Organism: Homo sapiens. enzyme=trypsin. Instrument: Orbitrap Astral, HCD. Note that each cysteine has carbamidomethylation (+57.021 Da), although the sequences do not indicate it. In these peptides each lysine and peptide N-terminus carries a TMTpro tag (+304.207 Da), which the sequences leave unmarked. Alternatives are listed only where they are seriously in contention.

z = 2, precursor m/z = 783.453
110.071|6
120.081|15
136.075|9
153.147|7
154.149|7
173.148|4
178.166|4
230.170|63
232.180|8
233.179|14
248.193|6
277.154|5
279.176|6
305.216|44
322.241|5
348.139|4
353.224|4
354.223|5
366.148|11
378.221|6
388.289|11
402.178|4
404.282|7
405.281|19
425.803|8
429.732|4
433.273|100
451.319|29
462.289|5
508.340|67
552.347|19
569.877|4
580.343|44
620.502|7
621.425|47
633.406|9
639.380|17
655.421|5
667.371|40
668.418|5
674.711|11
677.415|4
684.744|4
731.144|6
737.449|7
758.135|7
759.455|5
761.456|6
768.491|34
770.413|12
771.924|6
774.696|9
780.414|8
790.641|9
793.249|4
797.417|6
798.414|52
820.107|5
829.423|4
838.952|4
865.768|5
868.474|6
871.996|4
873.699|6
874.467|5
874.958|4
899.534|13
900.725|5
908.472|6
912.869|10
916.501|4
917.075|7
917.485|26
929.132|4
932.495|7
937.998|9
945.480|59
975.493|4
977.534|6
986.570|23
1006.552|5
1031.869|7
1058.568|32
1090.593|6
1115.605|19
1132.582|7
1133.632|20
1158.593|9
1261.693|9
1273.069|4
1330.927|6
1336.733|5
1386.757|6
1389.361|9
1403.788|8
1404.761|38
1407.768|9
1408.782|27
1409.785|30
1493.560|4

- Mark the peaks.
  433.273 = b1, 508.340 = y2, 945.480 = b5, 798.414 = b4, 621.425 = y3, 580.343 = b2, 305.216 = tag ion, 667.371 = b3, 768.491 = y4, 1058.568 = b6, 451.319 = y1, 917.485 = a5, 986.570 = y6, 1133.632 = y7, 405.281 = a1, 552.347 = a2, 639.380 = a3, 120.081 = F immonium, 899.534 = y5, 770.413 = a4, 366.148 = int(FSM), 780.414 = b4-H2O, 348.139 = int(FSM-H2O)

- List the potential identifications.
  QFSMFLGK
Est. probability: 99%

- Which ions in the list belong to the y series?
  y1, y2, y3, y4, y5, y6 and y7.

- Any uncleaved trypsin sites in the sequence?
  Count: 0.

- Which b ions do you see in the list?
  b1, b2, b3, b4, b5 and b6.